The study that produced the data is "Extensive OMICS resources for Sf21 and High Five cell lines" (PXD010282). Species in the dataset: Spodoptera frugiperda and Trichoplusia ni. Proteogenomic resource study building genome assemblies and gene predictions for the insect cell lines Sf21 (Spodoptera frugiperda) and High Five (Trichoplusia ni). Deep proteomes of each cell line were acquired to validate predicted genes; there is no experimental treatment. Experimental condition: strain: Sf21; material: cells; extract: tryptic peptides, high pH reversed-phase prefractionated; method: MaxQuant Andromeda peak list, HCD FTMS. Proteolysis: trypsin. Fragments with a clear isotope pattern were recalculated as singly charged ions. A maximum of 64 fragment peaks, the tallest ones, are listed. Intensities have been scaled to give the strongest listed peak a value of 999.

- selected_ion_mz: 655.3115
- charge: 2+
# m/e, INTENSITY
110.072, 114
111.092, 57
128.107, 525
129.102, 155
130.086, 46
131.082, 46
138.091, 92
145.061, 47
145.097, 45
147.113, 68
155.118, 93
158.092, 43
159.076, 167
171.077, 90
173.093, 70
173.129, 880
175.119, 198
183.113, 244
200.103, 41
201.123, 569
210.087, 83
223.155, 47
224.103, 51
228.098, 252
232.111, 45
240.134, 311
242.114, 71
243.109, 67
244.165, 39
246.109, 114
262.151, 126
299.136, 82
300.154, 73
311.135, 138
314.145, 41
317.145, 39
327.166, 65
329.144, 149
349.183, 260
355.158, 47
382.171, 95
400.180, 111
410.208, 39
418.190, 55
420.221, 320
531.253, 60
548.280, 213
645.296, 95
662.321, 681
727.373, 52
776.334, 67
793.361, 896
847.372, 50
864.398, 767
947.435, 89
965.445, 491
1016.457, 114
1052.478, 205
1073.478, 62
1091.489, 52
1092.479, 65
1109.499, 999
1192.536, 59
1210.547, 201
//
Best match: VTGSTAMNQASSR (firm, 99%)
Chemical formula: C50H88N18O21S
Calculated mass: 1308.6092 Da
Backbone bonds with an ion: 12 of 12
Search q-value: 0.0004
Order taken from the database: none
Peak annotations:
* 175.12 = y_1
* 262.15 = y_2
* 349.18 = y_3
* 420.22 = y_4
* 548.28 = y_5
* 662.32 = y_6
* 793.36 = y_7
* 864.40 = y_8
* 965.45 = y_9
* 1052.48 = y_10
* 1109.50 = y_11
* 1210.55 = y_12
* 201.12 = b_2
* 158.09 = y_1-NH3
* 531.25 = y_5-NH3
* 645.30 = y_6-NH3
* 776.33 = y_7-NH3
* 847.37 = y_8-NH3
* 947.44 = y_9-H2O
* 1091.49 = y_11-H2O
* 1092.48 = y_11-NH3
* 1192.54 = y_12-H2O
* 183.11 = b_2-H2O
* 240.13 = b_3-H2O
* 327.17 = b_4-H2O
* 173.13 = a_2
* 131.08 = internal-TG-CO
* 145.06 = internal-GS
* 145.10 = internal-TA-CO
* 159.08 = internal-TG
* 173.09 = internal-TA
* 200.10 = internal-QA
* 228.10 = internal-TGS-H2O
* 243.11 = internal-NQ
* 246.11 = internal-TGS
* 314.15 = internal-NQA
* 317.15 = internal-GSTA